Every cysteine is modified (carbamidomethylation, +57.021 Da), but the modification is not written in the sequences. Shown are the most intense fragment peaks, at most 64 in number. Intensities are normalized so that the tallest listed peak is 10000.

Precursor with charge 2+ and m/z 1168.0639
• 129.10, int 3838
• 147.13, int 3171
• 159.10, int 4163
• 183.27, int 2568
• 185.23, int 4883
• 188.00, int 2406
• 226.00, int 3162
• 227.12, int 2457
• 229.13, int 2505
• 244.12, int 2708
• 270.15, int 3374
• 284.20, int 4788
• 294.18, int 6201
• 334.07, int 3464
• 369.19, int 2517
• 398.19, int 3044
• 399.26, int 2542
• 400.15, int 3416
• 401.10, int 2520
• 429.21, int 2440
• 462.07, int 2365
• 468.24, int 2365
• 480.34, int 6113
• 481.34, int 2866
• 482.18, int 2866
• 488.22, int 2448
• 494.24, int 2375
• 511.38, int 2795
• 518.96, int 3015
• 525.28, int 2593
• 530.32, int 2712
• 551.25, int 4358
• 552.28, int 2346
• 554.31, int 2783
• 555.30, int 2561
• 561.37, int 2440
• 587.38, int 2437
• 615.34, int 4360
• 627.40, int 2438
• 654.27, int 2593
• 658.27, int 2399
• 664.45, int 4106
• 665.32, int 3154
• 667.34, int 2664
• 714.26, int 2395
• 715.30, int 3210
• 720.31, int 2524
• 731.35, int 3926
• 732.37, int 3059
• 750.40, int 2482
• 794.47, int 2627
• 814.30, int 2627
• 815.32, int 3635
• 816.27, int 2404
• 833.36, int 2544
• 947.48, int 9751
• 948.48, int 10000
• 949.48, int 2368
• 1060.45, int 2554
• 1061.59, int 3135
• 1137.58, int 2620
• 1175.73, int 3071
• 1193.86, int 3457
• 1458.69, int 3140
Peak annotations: 147.13 y1 +K; 294.18 y2 +F; 480.34 y3 +W; 551.25 y4 +A; 664.45 y5 +L; 947.48 y8 +PAD; 1060.45 y9 +L; 270.15 b3 +VIG; 731.35 b7; 129.10 y1-H2O; 833.36 y7-NH3; 714.26 b7-NH3; 185.23 a2; 159.10 immonium W
Best candidate: VIGM(ox)ENAM(ox)PWNLPADLAWFK
Estimated confidence: 0.99
Chemical formula: C108H159N25O29S2
Calculated mass: 2334.1177 Da
Error: -1.9 ppm
Cleavages seen: 9 of 19
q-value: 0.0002
Measured neutral mass: 2334.113 Da
Stretches of unproven order: V1-G3, M4-A7, M8-N11, P13-D15

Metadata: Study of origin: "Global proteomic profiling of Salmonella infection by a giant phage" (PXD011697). The sample was digested using trypsin. The data come from Orbitrap Fusion Lumos. MS2 resolution: low (0.5 m/z tolerance).